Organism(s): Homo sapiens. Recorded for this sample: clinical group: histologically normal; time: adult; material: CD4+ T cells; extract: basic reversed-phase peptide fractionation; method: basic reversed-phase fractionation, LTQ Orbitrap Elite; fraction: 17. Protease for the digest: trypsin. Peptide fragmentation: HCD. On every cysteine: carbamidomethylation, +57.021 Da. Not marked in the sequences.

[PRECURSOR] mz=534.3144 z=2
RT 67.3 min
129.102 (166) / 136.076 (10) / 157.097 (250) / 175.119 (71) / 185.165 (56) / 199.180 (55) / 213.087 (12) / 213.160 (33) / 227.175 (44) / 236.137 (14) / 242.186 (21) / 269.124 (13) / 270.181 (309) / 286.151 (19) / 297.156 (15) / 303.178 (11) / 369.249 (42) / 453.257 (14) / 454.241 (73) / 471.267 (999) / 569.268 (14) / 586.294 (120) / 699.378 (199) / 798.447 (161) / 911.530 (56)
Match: [Carbamyl]-LLVLDPAQR (prob. 99%)
Monoisotopic mass: 1066.6135 Da
Explained intensity: 96%
Precursor neutral mass: 1066.614 Da
Stretches of unproven order: P6-A7
Fragment ions: 175.119 -> y1+; 303.178 -> y2+; 471.267 -> y4+; 236.137 -> y4++; 586.294 -> y5+; 699.378 -> y6+; 798.447 -> y7+; 911.530 -> y8+; 157.097 -> b1+; 270.181 -> b2+; 369.249 -> b3+; 286.151 -> y2-NH3+; 453.257 -> y4-H2O+; 454.241 -> y4-NH3+; 569.268 -> y5-NH3+; 129.102 -> a1+; 242.186 -> a2+; 185.165 -> internal LV-CO; 213.087 -> internal DP; 213.160 -> internal LV; 297.156 -> internal PAQ